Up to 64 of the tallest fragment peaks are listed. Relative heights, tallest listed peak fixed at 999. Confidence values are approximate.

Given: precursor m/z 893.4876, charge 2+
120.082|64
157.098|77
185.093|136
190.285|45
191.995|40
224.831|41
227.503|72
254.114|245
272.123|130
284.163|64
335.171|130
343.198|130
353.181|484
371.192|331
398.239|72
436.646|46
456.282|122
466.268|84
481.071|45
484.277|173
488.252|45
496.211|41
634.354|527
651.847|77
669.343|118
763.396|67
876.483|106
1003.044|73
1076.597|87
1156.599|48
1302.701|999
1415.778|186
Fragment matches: 634.354 is y5, 763.396 is y6, 876.483 is y7, 1076.597 is y9, 1302.701 is y11, 651.847 is y11 2+, 1415.778 is y12, 185.093 is b2, 272.123 is b3, 371.192 is b4, 484.277 is b5, 254.114 is b3-H2O, 353.181 is b4-H2O, 466.268 is b5-H2O, 157.098 is a2, 343.198 is a4, 456.282 is a5, 284.163 is int(PSV), 488.252 is int(PYNI), 669.343 is int(PESILE)
Potential peptides:
- SPSVIPESILEPYNIK (0.99)
Chemical formula: C82H132N18O26
Monoisotopic mass: 1784.9560 Da
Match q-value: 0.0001
From protein: Aspartate--tRNA ligase, mitochondrial (MSD1, P15179)
Protein positions: 637-652
Species: Saccharomyces cerevisiae

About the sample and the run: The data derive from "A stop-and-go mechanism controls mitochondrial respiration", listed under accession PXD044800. organism=Saccharomyces cerevisiae. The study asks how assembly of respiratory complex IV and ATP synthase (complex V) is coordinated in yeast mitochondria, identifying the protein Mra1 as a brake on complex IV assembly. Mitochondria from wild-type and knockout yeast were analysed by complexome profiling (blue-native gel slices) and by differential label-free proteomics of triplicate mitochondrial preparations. Sample conditions: material: mitochondria. Enzyme used for proteolysis: trypsin. The experiment used Orbitrap Exploris 480 as its mass spectrometer.